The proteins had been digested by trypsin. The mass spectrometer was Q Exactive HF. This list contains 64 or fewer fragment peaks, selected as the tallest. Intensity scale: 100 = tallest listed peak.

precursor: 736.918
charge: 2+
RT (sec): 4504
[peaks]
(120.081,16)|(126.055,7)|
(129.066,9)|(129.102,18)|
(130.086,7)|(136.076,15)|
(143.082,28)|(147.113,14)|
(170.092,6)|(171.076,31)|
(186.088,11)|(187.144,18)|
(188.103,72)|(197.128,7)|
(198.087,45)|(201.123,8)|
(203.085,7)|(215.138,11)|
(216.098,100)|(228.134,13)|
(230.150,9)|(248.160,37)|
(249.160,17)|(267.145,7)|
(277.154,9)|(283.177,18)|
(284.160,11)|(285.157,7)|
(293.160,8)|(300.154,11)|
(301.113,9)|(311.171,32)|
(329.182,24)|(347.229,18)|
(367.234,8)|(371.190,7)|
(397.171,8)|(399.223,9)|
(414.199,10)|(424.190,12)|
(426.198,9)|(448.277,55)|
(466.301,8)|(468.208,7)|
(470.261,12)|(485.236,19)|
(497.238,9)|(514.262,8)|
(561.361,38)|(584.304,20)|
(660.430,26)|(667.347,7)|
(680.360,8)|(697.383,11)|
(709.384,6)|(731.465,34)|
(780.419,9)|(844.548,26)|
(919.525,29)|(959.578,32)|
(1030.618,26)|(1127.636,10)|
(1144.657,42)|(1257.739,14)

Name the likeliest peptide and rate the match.
NTLNADLAVITVTK - 0.99

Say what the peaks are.
m/z 129.102: y1-H2O
m/z 130.086: y1-NH3
m/z 147.113: y1
m/z 186.088: internal-NA
m/z 187.144: internal-TL-CO
m/z 188.103: a2
m/z 197.128: internal-TL-H2O
m/z 198.087: b2-H2O
m/z 201.123: internal-TV
m/z 215.138: internal-TL
m/z 216.098: b2
m/z 228.134: internal-LN
m/z 230.150: y2-H2O
m/z 248.160: y2
m/z 300.154: internal-ADL
m/z 301.113: internal-NAD
m/z 311.171: b3-H2O
m/z 329.182: b3
m/z 347.229: y3
m/z 371.190: internal-ADLA
m/z 399.223: internal-DLAV
m/z 414.199: internal-LNAD
m/z 426.198: b4-NH3
m/z 448.277: y4
m/z 497.238: b5-NH3
m/z 514.262: b5
m/z 561.361: y5
m/z 660.430: y6
m/z 731.465: y7
m/z 844.548: y8
m/z 959.578: y9
m/z 1030.618: y10
m/z 1127.636: y11-NH3
m/z 1144.657: y11
m/z 1257.739: y12

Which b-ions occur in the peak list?
b2, b3 and b5.

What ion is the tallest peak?
m/z 216.098 is labelled b2, which refers to the first 2 residues (NT), charge 1+.

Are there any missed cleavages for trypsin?
Zero missed sites.